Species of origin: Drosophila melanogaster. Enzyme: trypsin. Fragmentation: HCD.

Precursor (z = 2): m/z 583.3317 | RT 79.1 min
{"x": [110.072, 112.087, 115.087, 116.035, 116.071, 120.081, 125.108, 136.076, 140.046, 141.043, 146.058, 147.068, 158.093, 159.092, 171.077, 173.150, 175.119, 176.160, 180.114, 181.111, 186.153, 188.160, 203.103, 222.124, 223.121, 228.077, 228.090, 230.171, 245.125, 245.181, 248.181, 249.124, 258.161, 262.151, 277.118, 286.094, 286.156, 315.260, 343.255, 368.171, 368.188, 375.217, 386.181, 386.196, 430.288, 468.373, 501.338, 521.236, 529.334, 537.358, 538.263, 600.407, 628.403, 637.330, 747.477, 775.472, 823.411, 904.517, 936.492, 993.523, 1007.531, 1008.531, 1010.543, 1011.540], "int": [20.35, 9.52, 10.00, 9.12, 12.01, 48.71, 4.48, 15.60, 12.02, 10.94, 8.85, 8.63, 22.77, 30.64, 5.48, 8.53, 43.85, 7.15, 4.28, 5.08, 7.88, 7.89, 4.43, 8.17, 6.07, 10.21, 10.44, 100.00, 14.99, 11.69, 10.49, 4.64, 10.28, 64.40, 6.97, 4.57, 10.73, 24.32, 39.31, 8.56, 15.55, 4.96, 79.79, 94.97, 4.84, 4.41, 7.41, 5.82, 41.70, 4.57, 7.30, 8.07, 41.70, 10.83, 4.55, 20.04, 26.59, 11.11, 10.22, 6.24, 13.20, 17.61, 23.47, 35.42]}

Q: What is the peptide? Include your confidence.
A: {"(+229.16)-LWVFESR": 0.99}

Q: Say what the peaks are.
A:
* 112.087 = imm R-NH3
* 120.081 = imm F
* 158.093 = y1-NH3
* 159.092 = imm W
* 175.119 = y1
* 230.171 = tag ion
* 245.125 = y2-NH3
* 249.124 = int(FE-CO)
* 258.161 = int(WV-CO)
* 262.151 = y2
* 277.118 = int(FE)
* 286.156 = int(WV)
* 315.260 = a1
* 343.255 = b1
* 501.338 = a2
* 521.236 = y4-NH3
* 529.334 = b2
* 538.263 = y4
* 600.407 = a3
* 628.403 = b3
* 637.330 = y5
* 747.477 = a4
* 775.472 = b4
* 823.411 = y6
* 904.517 = b5

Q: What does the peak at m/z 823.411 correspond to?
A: You are looking at y6 at m/z 823.411, which corresponds to the last 6 residues (WVFESR), charge 1+.

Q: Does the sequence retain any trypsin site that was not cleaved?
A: The peptide contains none.

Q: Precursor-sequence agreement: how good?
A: That is an error of -0.5 ppm, since the calculated m/z is 583.3320.